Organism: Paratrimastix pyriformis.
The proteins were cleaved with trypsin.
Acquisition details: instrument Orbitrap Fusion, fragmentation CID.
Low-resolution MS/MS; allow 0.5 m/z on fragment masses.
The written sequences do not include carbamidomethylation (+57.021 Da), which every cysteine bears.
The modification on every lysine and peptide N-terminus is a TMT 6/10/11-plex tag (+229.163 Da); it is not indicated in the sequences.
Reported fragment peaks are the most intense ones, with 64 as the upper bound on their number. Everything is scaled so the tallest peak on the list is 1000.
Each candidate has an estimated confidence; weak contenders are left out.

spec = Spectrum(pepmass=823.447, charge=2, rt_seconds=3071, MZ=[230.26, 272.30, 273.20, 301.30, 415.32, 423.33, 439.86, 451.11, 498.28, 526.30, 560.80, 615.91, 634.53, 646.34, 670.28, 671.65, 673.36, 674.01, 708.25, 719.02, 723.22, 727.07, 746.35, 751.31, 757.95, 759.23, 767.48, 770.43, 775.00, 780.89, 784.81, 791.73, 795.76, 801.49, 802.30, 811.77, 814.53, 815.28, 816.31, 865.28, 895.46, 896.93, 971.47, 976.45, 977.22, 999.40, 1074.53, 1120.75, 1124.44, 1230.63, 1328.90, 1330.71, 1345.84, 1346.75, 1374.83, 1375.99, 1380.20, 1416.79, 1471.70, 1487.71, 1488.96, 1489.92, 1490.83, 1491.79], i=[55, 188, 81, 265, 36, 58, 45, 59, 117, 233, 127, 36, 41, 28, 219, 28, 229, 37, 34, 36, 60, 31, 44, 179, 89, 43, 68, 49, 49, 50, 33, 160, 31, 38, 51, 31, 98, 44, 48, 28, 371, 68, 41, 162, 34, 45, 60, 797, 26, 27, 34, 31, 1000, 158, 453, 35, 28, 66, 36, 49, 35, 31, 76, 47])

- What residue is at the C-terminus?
  Arginine, R.

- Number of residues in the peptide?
  It contains 13 residues.

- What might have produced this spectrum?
  APQPQPQPATEPR - very high

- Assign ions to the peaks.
  y2+ (272.30), y6+ (670.28), y8+ (895.46), y10+ (1120.75), y10++ (560.80), y12+ (1345.84), y12++ (673.36), b1+ (301.30), b3+ (526.30), b5+ (751.31), b7+ (976.45), b11+ (1374.83), b12+ (1471.70), y11-H2O+ (1230.63), a3+ (498.28), precursor-H2O++ (814.53), y12+ 13C (1346.75), b11+ 13C (1375.99)

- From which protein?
  RNA helicase (PAPYR_8073, A0ABQ8UBL3), residues 514 to 526.